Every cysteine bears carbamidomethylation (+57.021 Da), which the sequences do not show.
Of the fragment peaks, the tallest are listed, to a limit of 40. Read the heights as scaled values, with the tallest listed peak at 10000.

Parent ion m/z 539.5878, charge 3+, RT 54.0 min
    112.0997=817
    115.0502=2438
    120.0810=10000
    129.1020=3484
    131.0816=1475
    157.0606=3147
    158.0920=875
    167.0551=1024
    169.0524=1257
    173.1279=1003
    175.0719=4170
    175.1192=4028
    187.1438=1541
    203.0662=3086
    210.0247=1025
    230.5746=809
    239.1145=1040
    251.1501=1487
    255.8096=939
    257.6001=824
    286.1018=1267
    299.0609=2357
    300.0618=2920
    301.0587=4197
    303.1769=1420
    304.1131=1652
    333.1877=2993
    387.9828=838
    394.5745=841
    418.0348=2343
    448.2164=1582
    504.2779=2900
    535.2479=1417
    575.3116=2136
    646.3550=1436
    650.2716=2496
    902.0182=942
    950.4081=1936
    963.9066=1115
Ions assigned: y1 at 175.12, y3 at 333.19, y4 at 448.22, y5 at 535.25, y6 at 650.27, y9 at 950.41, b2 at 203.07, b3 at 304.11, y1-NH3 at 158.09, b3-H2O at 286.10, a2 at 175.07
Proposed peptide: SDTLLHTAQDSDASR
ID confidence: almost certain
Molecular formula: C64H105N21O28 | Precursor mass error: -1.4 ppm | Bonds covered: 8 of 14 | Taxon: Leishmania tarentolae

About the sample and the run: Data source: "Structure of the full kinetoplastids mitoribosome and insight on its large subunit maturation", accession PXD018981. The study covers Leishmania tarentolae and Trypanosoma cruzi cruzi. The peptides result from digestion with trypsin. Instrument: Q Exactive (fragmentation by HCD).